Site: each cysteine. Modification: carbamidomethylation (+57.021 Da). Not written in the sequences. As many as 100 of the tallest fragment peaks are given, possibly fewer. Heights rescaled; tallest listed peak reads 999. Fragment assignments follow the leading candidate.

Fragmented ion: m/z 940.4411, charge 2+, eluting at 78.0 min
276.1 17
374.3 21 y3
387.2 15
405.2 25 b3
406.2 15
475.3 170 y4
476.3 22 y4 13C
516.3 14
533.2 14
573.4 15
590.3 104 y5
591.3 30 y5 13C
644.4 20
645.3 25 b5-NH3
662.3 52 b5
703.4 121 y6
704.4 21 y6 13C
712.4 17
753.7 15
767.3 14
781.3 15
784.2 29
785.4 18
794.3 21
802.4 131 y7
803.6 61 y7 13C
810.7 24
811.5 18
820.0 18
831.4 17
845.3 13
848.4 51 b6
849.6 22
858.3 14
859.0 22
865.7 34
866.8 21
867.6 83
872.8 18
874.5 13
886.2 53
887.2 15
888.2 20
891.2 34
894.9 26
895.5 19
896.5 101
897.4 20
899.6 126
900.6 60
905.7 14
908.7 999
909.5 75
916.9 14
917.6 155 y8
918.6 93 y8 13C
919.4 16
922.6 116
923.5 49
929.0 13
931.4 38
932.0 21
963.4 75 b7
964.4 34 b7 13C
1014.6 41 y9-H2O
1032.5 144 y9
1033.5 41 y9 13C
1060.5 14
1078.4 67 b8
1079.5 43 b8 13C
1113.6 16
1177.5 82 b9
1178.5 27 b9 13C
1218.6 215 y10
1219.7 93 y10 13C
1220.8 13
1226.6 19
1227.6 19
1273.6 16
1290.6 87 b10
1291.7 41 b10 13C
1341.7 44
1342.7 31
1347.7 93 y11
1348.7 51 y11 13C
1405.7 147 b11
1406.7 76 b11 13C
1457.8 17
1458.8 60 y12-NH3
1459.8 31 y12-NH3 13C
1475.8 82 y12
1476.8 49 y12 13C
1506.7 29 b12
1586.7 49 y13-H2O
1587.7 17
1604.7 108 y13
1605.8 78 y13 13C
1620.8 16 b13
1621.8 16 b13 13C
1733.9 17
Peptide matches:
1. M[Oxidation]KEQEWDDVIDTNLK - 0.99
Mods: oxidation on M1
Bond coverage: 12 of 14
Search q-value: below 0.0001
Source protein: 3-oxoacyl-[acyl-carrier-protein] reductase FabG (fabG, P0A0H9)
Residues: 101-115
Taxon: Staphylococcus aureus
Residues the ladder does not order: M1-K2, L14-K15

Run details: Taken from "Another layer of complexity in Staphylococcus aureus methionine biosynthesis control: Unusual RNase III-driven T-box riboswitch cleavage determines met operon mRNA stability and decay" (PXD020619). The sample was obtained from Staphylococcus aureus subsp. aureus str. Newman. Recorded for this sample: strain: Newman; material: cells; medium: chemically defined medium without methionine; treatment: methionine addition after methionine deprivation; dose: 10 mM methionine; time: 60 min after methionine addition; method: Orbitrap Elite, label-free. The proteins underwent trypsin digestion. Method used for fragmentation: CID. Fragment m/z values are accurate only to about 0.5.